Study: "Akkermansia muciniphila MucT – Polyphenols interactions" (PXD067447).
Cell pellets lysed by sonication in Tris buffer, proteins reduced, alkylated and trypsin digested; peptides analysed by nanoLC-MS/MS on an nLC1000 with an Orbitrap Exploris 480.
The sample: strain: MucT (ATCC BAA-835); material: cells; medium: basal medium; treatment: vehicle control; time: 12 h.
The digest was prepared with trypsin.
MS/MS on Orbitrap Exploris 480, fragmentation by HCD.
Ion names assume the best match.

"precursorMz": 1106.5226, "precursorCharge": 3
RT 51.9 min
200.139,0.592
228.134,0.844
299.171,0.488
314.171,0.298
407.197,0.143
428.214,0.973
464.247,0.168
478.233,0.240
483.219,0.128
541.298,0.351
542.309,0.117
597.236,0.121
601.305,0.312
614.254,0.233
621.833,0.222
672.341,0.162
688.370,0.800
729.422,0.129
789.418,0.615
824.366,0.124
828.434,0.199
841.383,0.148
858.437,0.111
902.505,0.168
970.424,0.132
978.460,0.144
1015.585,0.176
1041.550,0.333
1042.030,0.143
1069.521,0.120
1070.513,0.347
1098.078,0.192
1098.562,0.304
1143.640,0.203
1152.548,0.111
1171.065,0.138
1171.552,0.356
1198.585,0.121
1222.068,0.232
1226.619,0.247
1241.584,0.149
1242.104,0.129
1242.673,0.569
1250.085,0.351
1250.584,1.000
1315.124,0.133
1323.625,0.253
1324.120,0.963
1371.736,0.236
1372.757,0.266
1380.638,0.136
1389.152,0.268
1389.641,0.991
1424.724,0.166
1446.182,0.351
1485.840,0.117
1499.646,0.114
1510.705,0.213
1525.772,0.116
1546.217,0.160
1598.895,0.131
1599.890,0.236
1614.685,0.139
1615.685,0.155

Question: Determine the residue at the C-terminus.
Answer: Arginine, i.e. R.

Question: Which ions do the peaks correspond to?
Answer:
464.25 → y4
601.31 → y5
858.44 → y7
1152.55 → y9
1499.65 → y12
1614.69 → y13
1171.07 → y20++
1250.09 → y22++
1323.63 → y23++
1389.15 → y24++
228.13 → b2
299.17 → b3
428.21 → b4
541.30 → b5
672.34 → b6
1250.58 → b12
1241.58 → y22-NH3++
1315.12 → y23-NH3++
1380.64 → y24-NH3++
200.14 → a2
314.17 → internal LAE
1615.69 → y13 isotope

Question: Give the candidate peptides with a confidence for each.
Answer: NLAEIMFGTSDALIQVDMSEYMEKHTTSR - near certain

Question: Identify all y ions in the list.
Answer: y4, y5, y7, y9, y12, y13, y20, y22, y23 and y24.